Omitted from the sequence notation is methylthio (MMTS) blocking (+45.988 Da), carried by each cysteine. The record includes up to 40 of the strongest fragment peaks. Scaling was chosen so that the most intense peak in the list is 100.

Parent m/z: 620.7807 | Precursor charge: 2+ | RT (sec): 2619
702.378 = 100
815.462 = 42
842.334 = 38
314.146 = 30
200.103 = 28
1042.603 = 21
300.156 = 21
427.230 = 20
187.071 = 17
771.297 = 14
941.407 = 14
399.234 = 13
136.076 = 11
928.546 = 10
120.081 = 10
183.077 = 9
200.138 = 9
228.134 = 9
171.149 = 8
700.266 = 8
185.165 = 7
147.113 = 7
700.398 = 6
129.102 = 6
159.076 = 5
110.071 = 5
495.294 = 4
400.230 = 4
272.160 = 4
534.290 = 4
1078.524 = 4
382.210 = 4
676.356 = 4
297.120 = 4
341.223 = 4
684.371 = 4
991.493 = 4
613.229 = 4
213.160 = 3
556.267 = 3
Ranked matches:
1) GELVAASSTCEK, 99%
Error: -0.5 ppm
Share of listed intensity explained: 27%
Protein: Microtubule-associated tumor suppressor 1 homolog (Mtus1, Q6IMY1)
Taxon: Rattus norvegicus
Precursor neutral mass: 1239.547 Da
Annotated peaks: 147.113 is y1; 613.229 is y5; 700.266 is y6; 771.297 is y7; 842.334 is y8; 941.407 is y9; 187.071 is b2; 300.156 is b3; 129.102 is y1-H2O; 159.076 is a2; 272.160 is a3

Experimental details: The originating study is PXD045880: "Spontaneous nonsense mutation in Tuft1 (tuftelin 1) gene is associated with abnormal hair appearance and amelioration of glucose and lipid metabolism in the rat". Sample origin: Rattus norvegicus. Protease for the digest: trypsin. Run on Orbitrap Exploris 480, fragmented with HCD.